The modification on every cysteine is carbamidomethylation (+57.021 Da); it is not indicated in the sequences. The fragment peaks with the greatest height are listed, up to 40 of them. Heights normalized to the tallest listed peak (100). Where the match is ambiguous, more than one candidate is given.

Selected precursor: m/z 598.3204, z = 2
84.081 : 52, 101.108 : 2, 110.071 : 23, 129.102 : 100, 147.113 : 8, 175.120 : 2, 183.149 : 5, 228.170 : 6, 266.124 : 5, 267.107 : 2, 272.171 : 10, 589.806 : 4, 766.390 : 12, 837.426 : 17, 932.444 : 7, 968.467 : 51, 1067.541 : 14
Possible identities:
* KVMASASSSSLK: fairly high, 90%
Chemical formula: C49H90N14O18S
Explained intensity: 83%
Cleavages seen: 5 of 11
Taxon: Pseudomonas putida
Observed mass: 1194.626 Da
Order not fixed by the main ion series: S5-L11
Peak annotations: immonium K-NH3 = 84.081; a1 = 101.108; y1-H2O = 129.102; y1 = 147.113; b2 = 228.170; p-NH3^2 = 589.806; y8 = 766.390; y9 = 837.426; y10 = 968.467; y11 = 1067.541

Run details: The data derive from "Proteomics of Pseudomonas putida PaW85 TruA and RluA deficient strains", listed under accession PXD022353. The analysed material came from Pseudomonas putida KT2440. Conditions of this sample: strain: PaW85 (KT2440 isogenic); material: whole cells; genotype: wild type; medium: M9 glucose + casamino acids; time: mid-log phase. Digestion of the proteins employed trypsin. Note that the instrument was LTQ Orbitrap XL.